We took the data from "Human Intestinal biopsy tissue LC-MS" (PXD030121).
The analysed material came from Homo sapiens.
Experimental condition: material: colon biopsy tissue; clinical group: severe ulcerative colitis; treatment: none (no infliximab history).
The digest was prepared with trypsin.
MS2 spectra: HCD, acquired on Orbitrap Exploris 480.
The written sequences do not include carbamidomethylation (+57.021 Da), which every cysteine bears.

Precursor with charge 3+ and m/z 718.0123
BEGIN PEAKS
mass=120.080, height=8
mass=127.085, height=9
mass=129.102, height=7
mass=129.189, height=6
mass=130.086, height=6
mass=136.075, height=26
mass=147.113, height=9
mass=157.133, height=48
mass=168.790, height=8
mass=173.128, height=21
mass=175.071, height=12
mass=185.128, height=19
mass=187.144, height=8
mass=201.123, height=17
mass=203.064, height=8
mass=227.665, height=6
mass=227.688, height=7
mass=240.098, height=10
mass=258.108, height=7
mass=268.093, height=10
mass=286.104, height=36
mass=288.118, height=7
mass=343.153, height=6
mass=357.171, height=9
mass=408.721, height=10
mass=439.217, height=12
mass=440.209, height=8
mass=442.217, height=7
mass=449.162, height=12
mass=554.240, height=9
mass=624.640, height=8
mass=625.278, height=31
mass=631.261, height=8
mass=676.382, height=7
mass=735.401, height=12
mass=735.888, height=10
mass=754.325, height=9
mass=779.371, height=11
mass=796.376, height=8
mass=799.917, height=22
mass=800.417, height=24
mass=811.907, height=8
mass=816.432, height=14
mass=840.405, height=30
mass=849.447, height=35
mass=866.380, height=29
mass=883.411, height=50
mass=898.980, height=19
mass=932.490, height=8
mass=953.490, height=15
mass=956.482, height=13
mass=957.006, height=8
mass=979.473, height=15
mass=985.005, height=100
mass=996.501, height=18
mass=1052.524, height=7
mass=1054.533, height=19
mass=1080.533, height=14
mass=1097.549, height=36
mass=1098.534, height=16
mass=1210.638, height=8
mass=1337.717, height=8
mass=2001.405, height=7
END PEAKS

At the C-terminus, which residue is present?
Lysine, i.e. K.

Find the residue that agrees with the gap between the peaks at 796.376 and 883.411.
The gap is 87.035, which matches serine (S), residue mass 87.032.

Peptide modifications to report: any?
Yes - carbamylation on K14.

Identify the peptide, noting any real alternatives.
1) DSTYSLSSTLTLSK[Carbamyl]ADYEK | 90%

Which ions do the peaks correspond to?
147.113 y1 | 439.217 y3 | 554.240 y4 | 625.278 y5 | 796.376 y6 | 883.411 y7 | 442.217 y7++ | 996.501 y8 | 1097.549 y9 | 1210.638 y10 | 799.917 y14++ | 203.064 b2 | 754.325 b7 | 129.102 y1-H2O | 130.086 y1-NH3 | 779.371 y6-NH3 | 866.380 y7-NH3 | 979.473 y8-NH3 | 1080.533 y9-NH3 | 286.104 b3-H2O | 449.162 b4-H2O | 175.071 a2 | 136.075 immonium Y | 800.417 y14++ iso1

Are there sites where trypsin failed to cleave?
No, none.